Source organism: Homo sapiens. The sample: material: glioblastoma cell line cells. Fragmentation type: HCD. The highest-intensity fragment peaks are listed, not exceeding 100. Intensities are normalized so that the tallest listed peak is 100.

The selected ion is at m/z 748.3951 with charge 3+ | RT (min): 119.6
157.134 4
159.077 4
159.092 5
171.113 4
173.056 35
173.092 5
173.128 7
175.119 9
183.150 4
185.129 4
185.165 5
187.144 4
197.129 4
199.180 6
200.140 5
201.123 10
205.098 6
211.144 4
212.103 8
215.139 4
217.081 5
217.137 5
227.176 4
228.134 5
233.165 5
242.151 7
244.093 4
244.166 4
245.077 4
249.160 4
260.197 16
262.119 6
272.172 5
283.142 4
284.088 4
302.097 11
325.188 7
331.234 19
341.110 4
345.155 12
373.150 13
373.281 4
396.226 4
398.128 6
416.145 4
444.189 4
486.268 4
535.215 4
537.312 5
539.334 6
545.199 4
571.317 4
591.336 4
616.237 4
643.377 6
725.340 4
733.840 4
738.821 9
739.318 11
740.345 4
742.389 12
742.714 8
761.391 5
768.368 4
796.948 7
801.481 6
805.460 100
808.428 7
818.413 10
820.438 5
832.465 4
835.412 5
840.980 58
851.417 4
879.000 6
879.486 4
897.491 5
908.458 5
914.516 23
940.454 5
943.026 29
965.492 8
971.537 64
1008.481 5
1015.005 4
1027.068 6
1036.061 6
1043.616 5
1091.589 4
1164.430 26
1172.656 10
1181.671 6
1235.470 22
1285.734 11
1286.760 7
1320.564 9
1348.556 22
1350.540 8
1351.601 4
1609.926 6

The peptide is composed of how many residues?
It has 21 residues.

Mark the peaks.
- 260.197: y2 +LK
- 373.281: y3 +L
- 187.144: y3²⁺
- 801.481: y7
- 1043.616: y9 +NK
- 1172.656: y10 +E
- 1285.734: y11 +L
- 643.377: y11²⁺
- 1609.926: y14 +PNI
- 805.460: y14²⁺
- 840.980: y15²⁺ +A
- 914.516: y16²⁺ +F
- 943.026: y17²⁺ +G
- 971.537: y18²⁺ +G
- 1036.061: y19²⁺ +E
- 173.056: b2 +GD
- 302.097: b3 +E
- 416.145: b5 +GG
- 796.948: y14-NH3²⁺
- 832.465: y15-NH3²⁺
- 284.088: b3-H2O
- 341.110: b4-H2O
- 398.128: b5-H2O
- 545.199: b6-H2O
- 616.237: b7-H2O
- 742.389: prec-H2O³⁺
- 742.714: prec-NH3³⁺
- 171.113: internal GL
- 199.180: internal IL-CO
- 200.140: internal NI-CO
- 205.098: internal GF
- 212.103: internal PN
- 217.081: internal DE-CO
- 227.176: internal IL
- 228.134: internal NI
- 244.093: internal EN
- 245.077: internal DE
- 262.119: internal GGF
- 283.142: internal APN
- 325.188: internal PNI
- 396.226: internal APNI

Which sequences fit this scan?
GDEGGFAPNILENKEGLELLK
P(correct): 0.99
Close rivals: nothing close